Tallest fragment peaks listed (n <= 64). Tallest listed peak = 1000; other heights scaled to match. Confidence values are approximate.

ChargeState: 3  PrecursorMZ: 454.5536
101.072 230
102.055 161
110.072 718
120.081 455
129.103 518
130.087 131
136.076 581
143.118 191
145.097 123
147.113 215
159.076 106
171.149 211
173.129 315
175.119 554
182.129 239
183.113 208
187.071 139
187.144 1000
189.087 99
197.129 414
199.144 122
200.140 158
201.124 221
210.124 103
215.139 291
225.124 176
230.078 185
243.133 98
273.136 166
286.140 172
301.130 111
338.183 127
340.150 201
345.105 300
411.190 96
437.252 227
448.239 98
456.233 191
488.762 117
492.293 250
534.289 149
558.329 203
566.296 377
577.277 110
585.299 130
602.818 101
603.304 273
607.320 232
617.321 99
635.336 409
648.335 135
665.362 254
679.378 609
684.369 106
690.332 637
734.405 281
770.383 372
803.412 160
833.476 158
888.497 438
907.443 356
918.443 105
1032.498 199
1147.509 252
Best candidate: TIDNDLSFSH(cam)R
Confidence: leaning
Assigned peaks: 187.144 a2, 110.072 imm H, 690.332 y5, 175.119 y1, 120.081 imm F, 197.129 b2-H2O, 345.105 internal DND, 215.139 b2, 603.304 y4, 1147.509 y9, 1032.498 y8, 456.233 y3, 803.412 y6, 585.299 y4-H2O, 918.443 y7

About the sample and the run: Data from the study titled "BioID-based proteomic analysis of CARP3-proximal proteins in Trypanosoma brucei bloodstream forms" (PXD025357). Organism of origin: Trypanosoma brucei. Sample conditions: material: cells; time: bloodstream form. Digestion of the proteins employed trypsin. Spectrometer: Q Exactive. These are deconvoluted peaks, so an ion of higher charge, the precursor included, can appear at its 1+ m/z.